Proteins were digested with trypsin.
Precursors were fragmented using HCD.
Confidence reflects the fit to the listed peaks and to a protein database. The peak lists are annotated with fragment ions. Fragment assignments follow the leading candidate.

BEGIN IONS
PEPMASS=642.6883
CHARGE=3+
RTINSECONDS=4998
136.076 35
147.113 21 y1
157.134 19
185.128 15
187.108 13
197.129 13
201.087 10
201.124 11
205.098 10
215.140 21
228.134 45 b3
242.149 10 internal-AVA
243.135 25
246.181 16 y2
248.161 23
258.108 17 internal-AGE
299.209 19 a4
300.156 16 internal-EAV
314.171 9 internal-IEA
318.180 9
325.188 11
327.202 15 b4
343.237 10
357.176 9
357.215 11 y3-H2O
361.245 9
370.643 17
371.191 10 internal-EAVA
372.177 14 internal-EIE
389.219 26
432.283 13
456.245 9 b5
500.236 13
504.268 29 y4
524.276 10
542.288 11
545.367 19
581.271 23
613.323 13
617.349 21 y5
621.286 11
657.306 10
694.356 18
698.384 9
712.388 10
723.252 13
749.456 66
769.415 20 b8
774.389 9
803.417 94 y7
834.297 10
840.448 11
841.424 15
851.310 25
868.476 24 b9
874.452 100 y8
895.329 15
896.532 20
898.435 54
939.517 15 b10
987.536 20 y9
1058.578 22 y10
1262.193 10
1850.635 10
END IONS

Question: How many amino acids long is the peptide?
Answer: It contains 19 residues.

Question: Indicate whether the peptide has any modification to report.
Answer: Negative.

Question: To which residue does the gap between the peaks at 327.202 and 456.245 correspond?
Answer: The spacing of 129.043 matches glutamate (E), whose residue mass is 129.043.

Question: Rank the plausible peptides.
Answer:
* GGLVEIEAVAIAGEIEEVK - 0.99

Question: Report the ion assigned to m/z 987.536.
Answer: The ion at m/z 987.536 is y9, corresponding to the last 9 residues (IAGEIEEVK), charge 1+.

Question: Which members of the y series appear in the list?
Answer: y1, y2, y4, y5, y7, y8, y9 and y10.

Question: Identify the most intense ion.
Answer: The identity of the m/z 874.452 peak is y8: the last 8 residues (AGEIEEVK), charge 1+.